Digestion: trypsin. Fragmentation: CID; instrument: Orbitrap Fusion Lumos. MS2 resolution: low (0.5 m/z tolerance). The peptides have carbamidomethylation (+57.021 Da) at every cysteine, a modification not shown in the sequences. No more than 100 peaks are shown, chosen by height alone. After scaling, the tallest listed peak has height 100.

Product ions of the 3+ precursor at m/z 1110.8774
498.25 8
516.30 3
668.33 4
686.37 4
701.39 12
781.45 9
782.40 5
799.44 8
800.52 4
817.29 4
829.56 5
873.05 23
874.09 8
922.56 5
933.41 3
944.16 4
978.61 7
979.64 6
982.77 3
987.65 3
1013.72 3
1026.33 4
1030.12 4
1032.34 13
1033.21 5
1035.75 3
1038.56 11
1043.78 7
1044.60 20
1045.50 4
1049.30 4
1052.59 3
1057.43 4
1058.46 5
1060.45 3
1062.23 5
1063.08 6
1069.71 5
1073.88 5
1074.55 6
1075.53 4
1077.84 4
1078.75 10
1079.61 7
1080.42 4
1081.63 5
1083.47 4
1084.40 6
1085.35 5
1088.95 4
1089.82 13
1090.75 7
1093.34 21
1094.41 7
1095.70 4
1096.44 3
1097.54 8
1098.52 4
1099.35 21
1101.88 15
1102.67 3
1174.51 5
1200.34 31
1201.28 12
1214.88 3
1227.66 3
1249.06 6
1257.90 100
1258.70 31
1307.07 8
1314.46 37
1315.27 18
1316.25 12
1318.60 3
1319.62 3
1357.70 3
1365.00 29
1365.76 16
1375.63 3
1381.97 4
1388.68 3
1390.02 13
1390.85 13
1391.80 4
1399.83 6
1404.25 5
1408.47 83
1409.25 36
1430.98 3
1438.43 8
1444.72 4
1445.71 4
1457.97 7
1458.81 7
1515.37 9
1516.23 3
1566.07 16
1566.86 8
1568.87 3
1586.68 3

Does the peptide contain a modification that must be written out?
No reportable modification.

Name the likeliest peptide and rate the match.
TVTDVSTIDGNAAELVSGRPLSDTTEPSSPEGK (0.99)

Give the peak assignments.
b5-H2O	498.25
b5	516.30
b7-H2O	686.37
y7	701.39
y23(3+)	781.45
b8-H2O	799.44
b8-H2O+i	800.52
b8	817.29
y17(2+)	873.05
y18(2+)	922.56
y10	1032.34
y10+i	1033.21
y31(3+)	1044.60
b12	1174.51
y24(2+)	1200.34
y25(2+)	1257.90
b26-H2O(2+) or b26-NH3(2+)	1307.07
y26(2+)	1314.46
y27(2+)	1365.00
y28(2+)	1408.47
y14	1444.72
y14+i	1445.71
y30(2+)	1515.37
y31(2+)	1566.07
b16	1586.68

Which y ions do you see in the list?
y7, y10, y14, y17, y18, y23, y24, y25, y26, y27, y28, y30 and y31.

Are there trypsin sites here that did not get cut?
Zero missed sites.